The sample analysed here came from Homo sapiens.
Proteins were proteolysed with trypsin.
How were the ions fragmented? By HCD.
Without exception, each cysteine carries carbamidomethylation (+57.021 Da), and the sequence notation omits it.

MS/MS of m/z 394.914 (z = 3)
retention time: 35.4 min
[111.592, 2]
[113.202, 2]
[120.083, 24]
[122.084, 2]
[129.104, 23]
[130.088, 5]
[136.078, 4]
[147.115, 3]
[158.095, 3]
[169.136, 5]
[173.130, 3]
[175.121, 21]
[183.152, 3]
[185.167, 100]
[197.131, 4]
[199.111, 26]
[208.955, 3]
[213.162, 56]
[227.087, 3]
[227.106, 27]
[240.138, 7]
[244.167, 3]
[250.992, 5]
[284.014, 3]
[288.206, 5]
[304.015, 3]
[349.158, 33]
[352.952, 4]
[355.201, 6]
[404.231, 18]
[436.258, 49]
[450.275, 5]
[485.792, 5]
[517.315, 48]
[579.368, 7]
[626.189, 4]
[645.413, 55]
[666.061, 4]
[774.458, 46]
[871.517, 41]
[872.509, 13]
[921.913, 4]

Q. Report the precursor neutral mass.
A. The expression (m/z − 1.00728) × 3 evaluates to 1181.720 Da.

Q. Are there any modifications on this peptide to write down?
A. None to report.

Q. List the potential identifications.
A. VLVPEKLTQR - 0.99

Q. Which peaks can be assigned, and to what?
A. 175.121: y1 | 404.231: y3 | 517.315: y4 | 645.413: y5 | 774.458: y6 | 871.517: y7 | 436.258: y7(2+) | 485.792: y8(2+) | 213.162: b2 | 158.095: y1-17 | 185.167: a2 | 169.136: internal VP-28 | 197.131: internal VP | 199.111: internal PE-28 | 227.106: internal PE | 355.201: internal PEK